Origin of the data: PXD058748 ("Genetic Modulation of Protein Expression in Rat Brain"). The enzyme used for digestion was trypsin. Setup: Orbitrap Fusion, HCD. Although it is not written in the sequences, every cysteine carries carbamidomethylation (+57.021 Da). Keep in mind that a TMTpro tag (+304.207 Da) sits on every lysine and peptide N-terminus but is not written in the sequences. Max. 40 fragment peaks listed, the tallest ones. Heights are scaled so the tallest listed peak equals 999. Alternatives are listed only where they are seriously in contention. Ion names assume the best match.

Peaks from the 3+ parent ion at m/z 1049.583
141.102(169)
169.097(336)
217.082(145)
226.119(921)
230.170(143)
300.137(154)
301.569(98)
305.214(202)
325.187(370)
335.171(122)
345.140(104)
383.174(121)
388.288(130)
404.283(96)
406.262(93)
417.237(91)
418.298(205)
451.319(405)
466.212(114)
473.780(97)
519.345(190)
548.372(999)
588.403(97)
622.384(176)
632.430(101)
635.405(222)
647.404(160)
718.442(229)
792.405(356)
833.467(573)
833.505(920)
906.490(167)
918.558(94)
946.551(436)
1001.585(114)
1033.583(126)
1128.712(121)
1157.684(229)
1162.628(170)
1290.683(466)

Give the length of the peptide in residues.
24 amino acid residues.

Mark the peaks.
y1 at 451.319, y2 at 548.372, y3 at 635.405, y5 at 833.505, y8 at 1157.684, b1 at 418.298, b2 at 519.345, b3 at 647.404, b4 at 718.442, b5 at 833.467, b6 at 946.551, b7 at 1033.583, b8 at 1162.628, b9 at 1290.683, a6 at 918.558, internal-PA-CO at 141.102, internal-PA at 169.097, internal-SE at 217.082, internal-QP at 226.119, internal-PAM at 300.137, internal-VPQ at 325.187, internal-SEQ at 345.140, intact tag at 305.214

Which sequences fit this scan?
LTQADISEQPAMTTVVPQVPTSPK
Estimated confidence: almost certain

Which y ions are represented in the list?
y1, y2, y3, y5 and y8.

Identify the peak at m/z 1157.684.
The peak at m/z 1157.684 belongs to y8, i.e. the last 8 residues (PQVPTSPK), charge 1+.

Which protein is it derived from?
Ras association (RalGDS/AF-6) and pleckstrin homology domains 1 (Raph1, A0A8I6A272), residues 1200 to 1223 (shared; other genes: 1).

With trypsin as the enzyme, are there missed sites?
None present.